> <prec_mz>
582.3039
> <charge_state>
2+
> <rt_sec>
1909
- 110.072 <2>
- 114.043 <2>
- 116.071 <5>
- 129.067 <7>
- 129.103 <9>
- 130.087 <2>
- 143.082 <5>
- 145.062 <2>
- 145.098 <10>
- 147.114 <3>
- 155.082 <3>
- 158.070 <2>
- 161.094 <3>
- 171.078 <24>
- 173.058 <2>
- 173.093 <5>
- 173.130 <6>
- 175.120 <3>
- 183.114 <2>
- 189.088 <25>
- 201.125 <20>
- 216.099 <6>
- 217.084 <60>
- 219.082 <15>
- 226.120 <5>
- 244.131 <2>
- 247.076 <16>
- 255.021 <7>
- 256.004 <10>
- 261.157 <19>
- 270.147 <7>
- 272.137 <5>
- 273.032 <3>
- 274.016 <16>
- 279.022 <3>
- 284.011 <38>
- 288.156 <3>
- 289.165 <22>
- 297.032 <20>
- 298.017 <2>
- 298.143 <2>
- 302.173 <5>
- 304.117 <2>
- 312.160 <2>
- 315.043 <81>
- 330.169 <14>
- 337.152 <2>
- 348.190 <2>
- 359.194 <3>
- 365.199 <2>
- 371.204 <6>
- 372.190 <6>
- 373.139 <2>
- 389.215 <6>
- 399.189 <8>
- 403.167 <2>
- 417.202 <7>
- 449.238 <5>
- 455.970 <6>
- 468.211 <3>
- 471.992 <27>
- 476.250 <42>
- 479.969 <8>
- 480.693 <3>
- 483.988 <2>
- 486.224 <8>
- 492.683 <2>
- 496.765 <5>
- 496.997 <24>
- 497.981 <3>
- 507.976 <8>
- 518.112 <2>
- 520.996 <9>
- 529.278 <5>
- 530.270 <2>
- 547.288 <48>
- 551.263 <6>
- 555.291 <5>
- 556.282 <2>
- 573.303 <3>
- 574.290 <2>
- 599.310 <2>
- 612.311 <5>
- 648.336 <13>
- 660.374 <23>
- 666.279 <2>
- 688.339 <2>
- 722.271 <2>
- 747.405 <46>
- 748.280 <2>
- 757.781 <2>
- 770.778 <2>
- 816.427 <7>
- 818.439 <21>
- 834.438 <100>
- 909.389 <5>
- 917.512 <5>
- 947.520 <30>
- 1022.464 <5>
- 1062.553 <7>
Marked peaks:
y1 +K: 147.114
y2 +N: 261.157
y3 +Q: 389.215
y4 +S: 476.250
y5 +A: 547.288
y6 +L: 660.374
y7 +S: 747.405
y8 +S: 834.438
y9 +I: 947.520
y10 +D: 1062.553
b2 +TD: 217.084
b3 +I: 330.169
b4 +S: 417.202
y1-18: 129.103
y1-17: 130.087
y2-17: 244.131
y3-18: 371.204
y3-17: 372.190
y5-18: 529.278
y7-18(2+): 365.199
y8-18: 816.427
b3-18: 312.160
b4-18: 399.189
b5-18: 486.224
b6-18: 599.310
a2: 189.088
a3: 302.173
parent-18(2+): 573.303
int(IS-28): 173.130
int(IS-18): 183.114
int(IS): 201.125
int(SQ): 216.099
int(ISS-18): 270.147
int(ISS): 288.156
int(SSLA): 359.194
Suggested sequence: TDISSLASQNK 99%
Elemental formula: C47H82N14O20 | Theoretical neutral mass: 1162.5830 Da | Intensity explained: 51% | Cleavages seen: 10 of 10 | Protein's organism: Homo sapiens | Precursor neutral mass: 1162.593 Da

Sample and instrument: The material is from Homo sapiens. Precursors were fragmented using HCD.